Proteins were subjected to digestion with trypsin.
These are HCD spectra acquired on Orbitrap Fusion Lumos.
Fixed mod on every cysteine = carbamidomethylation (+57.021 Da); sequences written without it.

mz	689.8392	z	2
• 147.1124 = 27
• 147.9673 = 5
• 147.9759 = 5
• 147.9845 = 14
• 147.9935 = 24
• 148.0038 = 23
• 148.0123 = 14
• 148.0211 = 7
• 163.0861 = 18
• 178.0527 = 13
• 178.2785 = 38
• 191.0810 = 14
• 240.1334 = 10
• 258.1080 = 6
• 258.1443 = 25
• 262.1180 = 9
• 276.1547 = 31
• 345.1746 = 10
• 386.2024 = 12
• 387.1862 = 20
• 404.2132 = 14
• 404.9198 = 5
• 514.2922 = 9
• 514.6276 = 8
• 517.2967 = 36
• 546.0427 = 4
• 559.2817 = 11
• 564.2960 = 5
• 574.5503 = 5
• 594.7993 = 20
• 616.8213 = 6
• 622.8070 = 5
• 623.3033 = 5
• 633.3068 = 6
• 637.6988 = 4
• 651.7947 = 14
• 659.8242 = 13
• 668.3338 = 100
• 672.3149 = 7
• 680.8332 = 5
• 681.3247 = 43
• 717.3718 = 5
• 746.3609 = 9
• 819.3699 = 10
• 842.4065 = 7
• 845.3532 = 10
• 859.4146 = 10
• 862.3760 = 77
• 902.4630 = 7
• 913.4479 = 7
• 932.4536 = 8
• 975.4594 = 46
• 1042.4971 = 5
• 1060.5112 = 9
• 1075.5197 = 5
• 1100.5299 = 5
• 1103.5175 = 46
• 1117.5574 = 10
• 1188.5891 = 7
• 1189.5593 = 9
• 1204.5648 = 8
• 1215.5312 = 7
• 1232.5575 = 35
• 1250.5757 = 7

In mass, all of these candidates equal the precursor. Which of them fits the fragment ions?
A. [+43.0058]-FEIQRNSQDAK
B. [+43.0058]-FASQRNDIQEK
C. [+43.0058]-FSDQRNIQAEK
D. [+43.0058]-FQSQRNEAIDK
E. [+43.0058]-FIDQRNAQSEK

B

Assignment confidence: fairly confident, 90%
Marked peaks: b7 at 862.3760 | b8 at 975.4594 | b9 at 1103.5175 | precursor-17^2 at 681.3247 | y4 at 517.2967 | b10 at 1232.5575 | y2 at 276.1547 | y1 at 147.1124 | y2-18 at 258.1443 | y10^2 at 594.7993 | y3-17 at 387.1862 | a1 at 163.0861 | y3 at 404.2132 | b1 at 191.0810 | y3-18 at 386.2024 | y9^2 at 559.2817 | b7-17 at 845.3532 | y9 at 1117.5574 | y6 at 746.3609 | b2 at 262.1180 | a10 at 1204.5648 | y7 at 902.4630 | b10-17 at 1215.5312 | y10 at 1188.5891 | QE internal at 258.1080 | b5 at 633.3068 | a9 at 1075.5197 | y9-17 at 1100.5299 | precursor-18^2 at 680.8332